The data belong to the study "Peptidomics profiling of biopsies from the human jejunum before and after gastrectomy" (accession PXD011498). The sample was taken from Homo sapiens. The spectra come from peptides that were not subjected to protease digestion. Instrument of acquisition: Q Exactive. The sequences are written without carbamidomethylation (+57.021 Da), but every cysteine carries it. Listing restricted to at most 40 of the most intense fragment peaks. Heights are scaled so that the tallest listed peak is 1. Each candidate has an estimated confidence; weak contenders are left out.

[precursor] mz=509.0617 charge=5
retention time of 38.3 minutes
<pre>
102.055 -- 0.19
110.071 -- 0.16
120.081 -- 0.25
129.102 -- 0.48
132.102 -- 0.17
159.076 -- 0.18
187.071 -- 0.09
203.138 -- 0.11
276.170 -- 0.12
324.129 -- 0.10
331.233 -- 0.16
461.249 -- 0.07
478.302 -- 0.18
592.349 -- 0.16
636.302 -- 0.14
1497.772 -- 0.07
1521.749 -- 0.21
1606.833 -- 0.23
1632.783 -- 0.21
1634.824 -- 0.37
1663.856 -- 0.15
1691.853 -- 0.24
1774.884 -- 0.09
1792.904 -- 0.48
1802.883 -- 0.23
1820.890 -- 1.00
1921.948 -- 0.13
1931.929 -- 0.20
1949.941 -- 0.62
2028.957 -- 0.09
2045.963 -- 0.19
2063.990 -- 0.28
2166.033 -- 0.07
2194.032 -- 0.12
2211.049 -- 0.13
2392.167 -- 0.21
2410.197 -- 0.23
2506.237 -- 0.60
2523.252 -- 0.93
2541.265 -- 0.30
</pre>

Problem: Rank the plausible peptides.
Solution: DAHKSEVAHRFKDLGEENFKAL
Confidence: confident

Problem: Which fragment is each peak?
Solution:
1820.890,b16
1949.941,b17
1792.904,a16
1634.824,b14
2541.265,p
2063.990,b18
120.081,imm. F
1691.853,b15
1802.883,b16-H2O
1606.833,a14
2410.197,b21
2392.167,b21-H2O
1521.749,b13
1931.929,b17-H2O
2045.963,b18-H2O
102.055,imm. E
159.076,a2
478.302,y4
132.102,y1
331.233,y3
592.349,y5
110.071,imm. H
1663.856,a15
2211.049,b19
1921.948,a17
2194.032,b19-NH3
276.170,int FK
203.138,y2
324.129,b3
187.071,b2
461.249,int NFKA

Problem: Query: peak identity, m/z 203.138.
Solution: The peak at m/z 203.138 is y2: the last 2 residues (AL), charge 1+.